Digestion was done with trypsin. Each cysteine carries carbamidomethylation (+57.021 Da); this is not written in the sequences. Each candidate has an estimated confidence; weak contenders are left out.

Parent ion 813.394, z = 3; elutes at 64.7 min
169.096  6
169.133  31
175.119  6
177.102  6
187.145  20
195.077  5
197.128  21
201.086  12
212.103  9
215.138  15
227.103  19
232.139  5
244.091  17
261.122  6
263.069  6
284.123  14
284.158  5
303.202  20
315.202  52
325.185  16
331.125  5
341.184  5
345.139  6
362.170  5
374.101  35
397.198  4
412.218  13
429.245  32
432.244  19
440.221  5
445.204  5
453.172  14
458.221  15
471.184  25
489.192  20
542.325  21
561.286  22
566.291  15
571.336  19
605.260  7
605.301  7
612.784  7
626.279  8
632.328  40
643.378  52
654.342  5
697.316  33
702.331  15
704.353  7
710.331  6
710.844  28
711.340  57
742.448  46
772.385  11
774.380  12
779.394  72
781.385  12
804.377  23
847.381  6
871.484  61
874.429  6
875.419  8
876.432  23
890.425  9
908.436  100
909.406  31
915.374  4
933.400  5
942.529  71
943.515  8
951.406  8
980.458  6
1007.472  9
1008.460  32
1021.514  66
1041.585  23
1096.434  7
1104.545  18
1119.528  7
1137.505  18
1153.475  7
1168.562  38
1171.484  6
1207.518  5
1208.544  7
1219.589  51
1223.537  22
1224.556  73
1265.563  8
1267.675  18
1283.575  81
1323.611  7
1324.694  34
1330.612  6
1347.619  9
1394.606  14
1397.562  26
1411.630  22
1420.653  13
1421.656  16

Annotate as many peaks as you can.
244.091 [b3] | 284.123 [int GPE] | 315.202 [y3] | 325.185 [int INP] | 331.125 [b4] | 362.170 [int PYT] | 412.218 [y4-NH3] | 429.245 [y4] | 471.184 [b6-H2O] | 489.192 [b6] | 542.325 [y5] | 626.279 [int PYTTY] | 643.378 [y6] | 654.342 [y13-NH3 2+] | 742.448 [y7] | 871.484 [y8] | 933.400 [b10-H2O] | 942.529 [y9] | 951.406 [b10] | 1041.585 [y10] | 1153.475 [b12-H2O] | 1171.484 [b12] | 1219.589 [precursor 2+] | 1267.675 [y12] | 1324.694 [y13] | 1397.562 [b14]

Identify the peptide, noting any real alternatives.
{"AGDSSAPYTTYGPEVAEVTINPAK": "confident"}

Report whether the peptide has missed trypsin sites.
Count: 0.